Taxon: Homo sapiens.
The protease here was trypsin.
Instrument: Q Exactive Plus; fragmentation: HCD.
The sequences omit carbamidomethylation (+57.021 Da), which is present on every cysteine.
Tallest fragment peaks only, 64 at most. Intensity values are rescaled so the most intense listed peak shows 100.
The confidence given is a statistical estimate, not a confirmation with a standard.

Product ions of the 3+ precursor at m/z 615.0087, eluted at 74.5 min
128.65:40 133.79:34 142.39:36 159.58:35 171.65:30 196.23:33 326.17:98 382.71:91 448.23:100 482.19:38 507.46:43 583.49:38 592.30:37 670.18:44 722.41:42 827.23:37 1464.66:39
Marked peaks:
* 722.41 = y6
* 326.17 = b5++
* 382.71 = b6++
* 448.23 = b7++
* 592.30 = y5-NH3
Suggested sequence: RDLEHLMLLIGELYK
Confidence: fairly high
Alternatives: -
Error: -1.7 ppm
Share of listed intensity explained: 45%
Bonds covered: 4 of 14
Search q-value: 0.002
Protein match: Nuclear pore complex protein Nup205 (NUP205, Q92621)
Protein positions: 437-451
Species: Homo sapiens
Stretches of unproven order: R1-H5, I10-K15